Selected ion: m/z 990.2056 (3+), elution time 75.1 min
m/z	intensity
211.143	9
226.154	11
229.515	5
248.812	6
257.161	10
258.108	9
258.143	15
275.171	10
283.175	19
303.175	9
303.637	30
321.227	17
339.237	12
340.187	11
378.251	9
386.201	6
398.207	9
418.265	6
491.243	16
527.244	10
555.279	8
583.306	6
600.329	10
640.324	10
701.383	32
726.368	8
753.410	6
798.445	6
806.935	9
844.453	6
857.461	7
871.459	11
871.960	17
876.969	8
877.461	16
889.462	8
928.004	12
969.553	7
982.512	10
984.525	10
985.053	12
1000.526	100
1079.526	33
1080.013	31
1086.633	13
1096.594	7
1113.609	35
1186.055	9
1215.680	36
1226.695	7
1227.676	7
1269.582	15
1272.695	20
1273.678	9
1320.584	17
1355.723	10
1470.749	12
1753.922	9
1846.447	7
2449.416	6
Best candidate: KPLPDHVSIVEPK(cm)DEILPTTPISEQK [weak, 40%]; alternatively anything else [weak, 60%]
Neutral mass: 2967.595 Da
Interpreted peaks:
- 1000.526: y9+
- 1215.680: b11+
- 1113.609: y10+
- 701.383: y6+
- 321.227: b3-H2O+
- 871.960: b15++
- 877.461: y15++
- 491.243: y4+
- 258.143: y2-NH3+
- 1086.633: b10+
- 1470.749: y13+
- 339.237: b3+
- 226.154: b2+
- 275.171: y2+
- 1355.723: y12+
- 982.512: y9-H2O+
- 984.525: precursor-NH3+++
- 257.161: y2-H2O+
- 258.108: int EQ
- 211.143: int PL
- 1753.922: y15+
- 555.279: int PISEQ
- 969.553: b9-H2O+
- 1096.594: y10-NH3+
- 1226.695: y11+
- 857.461: b8-NH3+
- 386.201: y3-H2O+

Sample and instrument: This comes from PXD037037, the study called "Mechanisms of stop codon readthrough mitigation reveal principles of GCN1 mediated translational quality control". Organisms in this study: Caenorhabditis elegans and Homo sapiens. Protein cleavage by trypsin. Data were collected with HCD fragmentation on Q Exactive HF.